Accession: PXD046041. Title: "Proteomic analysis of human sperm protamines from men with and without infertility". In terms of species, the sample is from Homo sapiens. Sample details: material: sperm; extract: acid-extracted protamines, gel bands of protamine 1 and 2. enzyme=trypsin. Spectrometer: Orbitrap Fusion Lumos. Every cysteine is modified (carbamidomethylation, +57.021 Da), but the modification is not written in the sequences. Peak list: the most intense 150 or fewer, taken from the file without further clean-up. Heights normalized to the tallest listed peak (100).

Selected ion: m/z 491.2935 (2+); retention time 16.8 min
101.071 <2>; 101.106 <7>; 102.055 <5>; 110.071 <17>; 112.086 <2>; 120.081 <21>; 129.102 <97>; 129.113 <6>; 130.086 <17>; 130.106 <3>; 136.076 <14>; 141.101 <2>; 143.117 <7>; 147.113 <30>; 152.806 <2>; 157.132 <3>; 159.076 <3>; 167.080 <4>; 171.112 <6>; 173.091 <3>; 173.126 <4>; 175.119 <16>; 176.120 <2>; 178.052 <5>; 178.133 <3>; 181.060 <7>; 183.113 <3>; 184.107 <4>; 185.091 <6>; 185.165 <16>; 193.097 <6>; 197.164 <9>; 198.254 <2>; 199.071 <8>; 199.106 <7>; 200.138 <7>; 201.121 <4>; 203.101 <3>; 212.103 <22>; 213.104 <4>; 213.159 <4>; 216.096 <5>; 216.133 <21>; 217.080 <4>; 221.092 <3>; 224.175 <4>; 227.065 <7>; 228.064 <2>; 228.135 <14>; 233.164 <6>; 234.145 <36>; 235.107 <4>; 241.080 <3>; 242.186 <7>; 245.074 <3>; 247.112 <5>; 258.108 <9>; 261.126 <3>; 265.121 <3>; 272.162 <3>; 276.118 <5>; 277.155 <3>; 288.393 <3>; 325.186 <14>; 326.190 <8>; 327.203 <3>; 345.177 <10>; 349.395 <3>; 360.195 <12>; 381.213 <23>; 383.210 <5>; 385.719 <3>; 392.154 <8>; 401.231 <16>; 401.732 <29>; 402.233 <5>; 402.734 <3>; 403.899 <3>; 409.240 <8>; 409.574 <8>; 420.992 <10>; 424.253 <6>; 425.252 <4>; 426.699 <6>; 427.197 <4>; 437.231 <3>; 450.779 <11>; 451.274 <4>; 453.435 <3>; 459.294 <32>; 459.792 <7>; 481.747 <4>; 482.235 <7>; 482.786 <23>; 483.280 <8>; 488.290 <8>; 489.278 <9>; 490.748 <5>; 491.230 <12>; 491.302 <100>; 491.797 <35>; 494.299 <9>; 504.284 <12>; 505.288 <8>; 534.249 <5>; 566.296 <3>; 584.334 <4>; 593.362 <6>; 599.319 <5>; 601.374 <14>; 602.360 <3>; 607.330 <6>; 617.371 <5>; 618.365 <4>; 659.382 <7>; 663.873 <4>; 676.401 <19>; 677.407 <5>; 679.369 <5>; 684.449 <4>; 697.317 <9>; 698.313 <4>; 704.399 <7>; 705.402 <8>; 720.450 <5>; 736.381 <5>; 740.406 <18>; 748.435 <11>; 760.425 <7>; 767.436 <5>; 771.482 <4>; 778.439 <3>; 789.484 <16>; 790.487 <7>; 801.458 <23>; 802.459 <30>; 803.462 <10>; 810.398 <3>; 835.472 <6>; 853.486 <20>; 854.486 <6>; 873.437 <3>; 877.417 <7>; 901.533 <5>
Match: KLM[+15.9949]VIFSK (confidence 99%)
Elemental formula: C46H80N10O11S
Intensity explained: 34%
Protein: 45 kDa calcium-binding protein (SDF4, Q9BRK5)
Protein's organism: Homo sapiens
Measured neutral mass: 980.572 Da
Residues whose order the peaks leave open: none
Marked peaks: 101.11 (a1), 120.08 (imm(F)), 129.10 (y1-H2O), 130.09 (y1-NH3), 130.11 (y1-H2O isotope), 147.11 (y1), 216.13 (y2-H2O), 224.18 (b2-H2O), 234.15 (y2), 242.19 (b2), 360.20 (internal-LM[+15.9949]V), 381.21 (y3), 459.29 (precursor-CH4SO++), 459.79 (precursor-CH4SO++ isotope), 488.29 (b4), 494.30 (y4), 593.36 (y5), 601.37 (b5), 676.40 (y6-CH4SO), 677.41 (y6-CH4SO isotope), 720.45 (a6), 740.41 (y6), 748.44 (b6), 789.48 (y7-CH4SO), 790.49 (y7-CH4SO isotope), 835.47 (b7), 853.49 (y7), 854.49 (y7 isotope)